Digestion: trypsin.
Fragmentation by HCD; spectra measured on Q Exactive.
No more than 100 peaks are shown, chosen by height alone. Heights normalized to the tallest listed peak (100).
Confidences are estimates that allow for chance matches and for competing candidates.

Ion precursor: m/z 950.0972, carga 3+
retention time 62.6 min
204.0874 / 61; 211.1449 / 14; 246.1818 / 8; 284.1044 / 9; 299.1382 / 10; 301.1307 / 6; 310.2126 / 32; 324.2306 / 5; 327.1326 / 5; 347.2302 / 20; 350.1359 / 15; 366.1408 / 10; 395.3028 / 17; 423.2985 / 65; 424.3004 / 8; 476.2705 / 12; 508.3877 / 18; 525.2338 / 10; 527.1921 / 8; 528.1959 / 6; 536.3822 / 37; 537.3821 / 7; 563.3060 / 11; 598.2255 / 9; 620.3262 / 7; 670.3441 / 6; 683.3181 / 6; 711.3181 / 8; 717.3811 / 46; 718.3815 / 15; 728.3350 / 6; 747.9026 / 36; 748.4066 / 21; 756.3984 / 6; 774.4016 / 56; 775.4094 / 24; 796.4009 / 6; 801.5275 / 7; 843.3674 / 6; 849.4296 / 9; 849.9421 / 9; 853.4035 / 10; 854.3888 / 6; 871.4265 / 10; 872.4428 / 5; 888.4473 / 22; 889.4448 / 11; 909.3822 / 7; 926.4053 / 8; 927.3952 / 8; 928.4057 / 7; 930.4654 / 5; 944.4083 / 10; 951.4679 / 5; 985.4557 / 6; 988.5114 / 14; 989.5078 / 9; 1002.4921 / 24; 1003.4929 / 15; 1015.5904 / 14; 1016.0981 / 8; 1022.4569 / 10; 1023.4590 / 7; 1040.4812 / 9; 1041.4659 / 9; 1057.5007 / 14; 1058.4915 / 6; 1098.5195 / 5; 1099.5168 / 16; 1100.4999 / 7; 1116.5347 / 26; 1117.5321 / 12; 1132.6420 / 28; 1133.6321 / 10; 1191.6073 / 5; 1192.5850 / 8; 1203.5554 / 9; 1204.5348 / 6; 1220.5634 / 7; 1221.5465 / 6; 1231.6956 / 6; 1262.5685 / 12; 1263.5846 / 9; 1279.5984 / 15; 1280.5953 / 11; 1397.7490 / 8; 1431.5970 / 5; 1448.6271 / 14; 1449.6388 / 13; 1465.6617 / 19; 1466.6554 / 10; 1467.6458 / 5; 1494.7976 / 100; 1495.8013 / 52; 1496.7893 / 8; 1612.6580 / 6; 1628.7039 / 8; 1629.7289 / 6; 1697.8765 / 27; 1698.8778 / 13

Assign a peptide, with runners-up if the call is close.
WNGGEALDTLYYGEYNNNGPGSETVK
Assignment confidence: 99%

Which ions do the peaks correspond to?
774.4016: y8 | 717.3811: y7 | 1116.5347: y11 | 1002.4921: y10 | 775.4094: y8 iso1 | 888.4473: y9 | 347.2302: y3 | 1465.6617: y14 | 1279.5984: y12 | 1003.4929: y10 iso1 | 718.3815: y7 iso1 | 350.1359: internal-YGE | 1057.5007: b10 | 1448.6271: y14-NH3 | 1449.6388: y14-NH3 iso1 | 1117.5321: y11 iso1 | 1262.5685: y12-NH3 | 476.2705: y4 | 1280.5953: y12 iso1 | 563.3060: y5 | 889.4448: y9 iso1 | 871.4265: y9-NH3 | 299.1382: internal-GPGS | 1466.6554: y14 iso1 | 944.4083: b9 | 284.1044: b2-NH3 | 1040.4812: b10-NH3 | 598.2255: b6-NH3 | 927.3952: b9-NH3 | 527.1921: b5-NH3 | 246.1818: y2 | 711.3181: b7-NH3 | 926.4053: b9-H2O | 928.4057: b9-NH3 iso1 | 620.3262: y6 | 1220.5634: b11 | 728.3350: b7 | 985.4557: y10-NH3 | 843.3674: b8 | 756.3984: y8-H2O | 301.1307: b2 | 1098.5195: y11-H2O

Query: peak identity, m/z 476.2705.
The peak at m/z 476.2705 belongs to y4, i.e. the last 4 residues (ETVK), charge 1+.